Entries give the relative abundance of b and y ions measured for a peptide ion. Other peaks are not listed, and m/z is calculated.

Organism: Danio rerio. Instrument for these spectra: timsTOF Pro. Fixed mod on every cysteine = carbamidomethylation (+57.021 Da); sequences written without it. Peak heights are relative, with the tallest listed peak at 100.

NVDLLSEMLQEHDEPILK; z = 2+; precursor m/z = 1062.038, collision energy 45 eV
214.1186 10 b2
260.1969 45 y2
329.1456 100 b3
373.2809 26 y3
442.2296 64 b4
470.3337 74 y4
555.3137 62 b5
599.3763 66 y5
642.3457 60 b6
714.4033 30 y6
771.3883 61 b7
851.4622 19 y7
902.4288 7 b8
980.5048 45 y8
1015.5129 41 b9
1108.5634 16 y9
1143.5714 8 b10
1221.6473 17 y10
1272.6140 44 b11
1352.6879 28 y11
1524.6998 17 b13
1568.7625 9 y13
1681.8466 9 y14

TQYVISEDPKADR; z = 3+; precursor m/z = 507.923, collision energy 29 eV
230.1135 9 b2
290.1459 10 y2
293.6690 28 y5^2
351.1825 11 y6^2
361.1830 31 y3
393.1768 14 b3
415.7038 17 y7^2
459.2198 28 y8^2
489.2780 18 y4
492.2453 7 b4
515.7618 34 y9^2
565.2960 14 y10^2
586.3307 100 y5
605.3293 4 b5
646.8277 8 y11^2
701.3577 18 y6
830.4003 11 y7
917.4323 28 y8
1030.5164 10 y9
1129.5848 3 y10

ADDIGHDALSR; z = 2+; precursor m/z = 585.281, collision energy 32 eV
187.0713 2 b2
262.1510 6 y2
302.0983 33 b3
375.2350 10 y3
415.1823 2 b4
446.2722 27 y4
472.2038 3 b5
561.2991 36 y5
609.2627 4 b6
698.3580 27 y6
724.2897 8 b7
755.3795 100 y7
795.3268 3 b8
868.4636 8 y8
908.4108 2 b9
983.4905 6 y9
995.4429 1 b10
1098.5175 2 y10

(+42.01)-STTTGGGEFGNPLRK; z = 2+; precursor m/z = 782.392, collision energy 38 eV
231.0975 95 b2
303.2139 100 y2
332.1452 16 b3
416.2980 27 y3
433.1929 83 b4
490.2144 65 b5
513.3508 88 y4
547.2358 18 b6
604.2573 11 b7
627.3937 35 y5
684.4152 36 y6
831.4835 27 y7
880.3683 27 b9
937.3898 55 b10
960.5261 90 y8
1017.5476 12 y9
1074.5691 11 y10
1131.5906 30 y11
1232.6382 11 y12
1333.6859 16 y13

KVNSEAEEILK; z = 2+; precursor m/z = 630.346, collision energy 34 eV
228.1707 47 b2
260.1969 86 y2
342.2136 73 b3
373.2809 65 y3
429.2456 30 b4
502.3235 51 y4
558.2882 31 b5
629.3253 17 b6
631.3661 97 y5
702.4033 83 y6
758.3679 100 b7
831.4458 30 y7
887.4105 48 b8
918.4778 55 y8
1000.4946 42 b9
1032.5208 70 y9
1113.5786 16 b10
1131.5892 28 y10

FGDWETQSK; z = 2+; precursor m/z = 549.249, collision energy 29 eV
234.1448 11 y2
320.1241 80 b3
362.2034 17 y3
463.2511 85 y4
506.2034 14 b4
592.2937 100 y5
635.2460 7 b5
736.2937 6 b6
778.3730 24 y6
864.3522 3 b7
893.4000 24 y7
950.4214 33 y8
951.3843 2 b8

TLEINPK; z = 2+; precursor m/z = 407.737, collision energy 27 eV
215.1390 13 b2
244.1656 100 y2
344.1816 16 b3
358.2085 37 y3
457.2657 22 b4
471.2926 15 y4
600.3351 56 y5
713.4192 13 y6